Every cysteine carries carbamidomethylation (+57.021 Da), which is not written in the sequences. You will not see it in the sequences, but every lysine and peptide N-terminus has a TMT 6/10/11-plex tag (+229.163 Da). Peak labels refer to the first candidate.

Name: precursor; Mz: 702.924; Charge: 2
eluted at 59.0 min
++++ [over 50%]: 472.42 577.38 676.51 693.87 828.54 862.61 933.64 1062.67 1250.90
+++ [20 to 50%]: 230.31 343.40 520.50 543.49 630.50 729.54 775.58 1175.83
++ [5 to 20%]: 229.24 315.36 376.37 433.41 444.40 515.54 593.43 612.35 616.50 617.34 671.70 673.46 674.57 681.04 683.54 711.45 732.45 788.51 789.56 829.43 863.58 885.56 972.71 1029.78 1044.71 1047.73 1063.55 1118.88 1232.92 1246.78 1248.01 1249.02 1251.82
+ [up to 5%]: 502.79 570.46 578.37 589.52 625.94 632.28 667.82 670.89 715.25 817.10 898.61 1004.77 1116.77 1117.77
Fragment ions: 376.37: y1 +K, 433.41: y2 +G, 520.50: y3 +S, 577.38: y4 +G, 676.51: y5 +V, 775.58: y6 +V, 862.61: y7 +S, 933.64: y8 +A, 1062.67: y9 +E, 343.40: b1 +I, 472.42: b2 +E, 543.49: b3 +A, 630.50: b4 +S, 729.54: b5 +V, 828.54: b6 +V, 885.56: b7 +G, 972.71: b8 +S, 1029.78: b9 +G, 1044.71: y9-18, 612.35: b4-18, 711.45: b5-18, 315.36: a1, 444.40: a2, 515.54: a3, 693.87: precursor-18(2+), 578.37: y4 isotope, 829.43: b6 isotope, 863.58: y7 isotope, 1063.55: y9 isotope
Match: IEASVVGSGK 0.99
Modified residues: only the fixed ones
Elemental formula: C56[13C]8H111N13[15N]2O19
Explained intensity: 73%
Bond coverage: 9 of 9
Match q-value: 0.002
From protein: Myomesin-1 (Myom1, Q62234)
Protein's organism: Mus musculus
Precursor neutral mass: 1403.833 Da
Cleavage: one end was not made by the enzyme
Order not shown by the fragments: none

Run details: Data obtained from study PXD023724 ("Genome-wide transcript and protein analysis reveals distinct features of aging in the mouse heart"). Source organism: Mus musculus. Conditions of this sample: strain: Diversity Outbred; material: heart; mixed in run: 10 mice of ages 6, 12 and 18 months, both sexes. Digestion of the proteins employed trypsin. Run on Orbitrap Fusion, fragmented with CID. Low-resolution MS/MS; allow 0.5 m/z on fragment masses.